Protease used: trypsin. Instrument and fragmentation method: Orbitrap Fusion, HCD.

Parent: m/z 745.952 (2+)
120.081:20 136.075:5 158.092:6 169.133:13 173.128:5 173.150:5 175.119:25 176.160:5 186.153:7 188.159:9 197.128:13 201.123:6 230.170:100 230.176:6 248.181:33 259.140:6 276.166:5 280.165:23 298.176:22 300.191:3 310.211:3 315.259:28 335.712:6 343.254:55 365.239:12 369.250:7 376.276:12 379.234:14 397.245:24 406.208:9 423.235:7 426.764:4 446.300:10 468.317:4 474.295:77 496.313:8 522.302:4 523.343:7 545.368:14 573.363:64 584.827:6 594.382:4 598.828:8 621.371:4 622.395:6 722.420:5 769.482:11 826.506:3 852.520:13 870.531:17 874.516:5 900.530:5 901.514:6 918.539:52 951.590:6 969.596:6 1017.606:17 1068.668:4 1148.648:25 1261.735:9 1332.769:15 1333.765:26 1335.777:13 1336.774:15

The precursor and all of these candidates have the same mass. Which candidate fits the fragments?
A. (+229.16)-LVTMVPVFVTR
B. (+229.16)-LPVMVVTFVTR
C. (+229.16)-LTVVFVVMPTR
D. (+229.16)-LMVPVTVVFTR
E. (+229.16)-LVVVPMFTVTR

The answer is (+229.16)-LMVPVTVVFTR, option D.

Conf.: 0.99
Identified fragments: 120.081 = F immonium; 158.092 = y(1)-NH3; 169.133 = VP-CO internal; 173.128 = VT-CO internal; 175.119 = y(1); 197.128 = VP internal; 201.123 = VT internal; 230.170 = cleaved tag; 259.140 = y(2)-NH3; 276.166 = y(2); 280.165 = PVT-H2O internal; 298.176 = PVT internal; 300.191 = VTV internal; 315.259 = a(1); 343.254 = b(1); 397.245 = VPVT internal; 406.208 = y(3)-NH3; 423.235 = y(3); 446.300 = a(2); 474.295 = b(2); 496.313 = PVTVV internal; 522.302 = y(4); 545.368 = a(3); 573.363 = b(3); 621.371 = y(5); 722.420 = y(6); 769.482 = b(5); 852.520 = b(6)-H2O; 870.531 = b(6); 900.530 = y(8)-H2O; 901.514 = y(8)-NH3; 918.539 = y(8); 951.590 = b(7)-H2O; 969.596 = b(7); 1017.606 = y(9); 1068.668 = b(8); 1148.648 = y(10)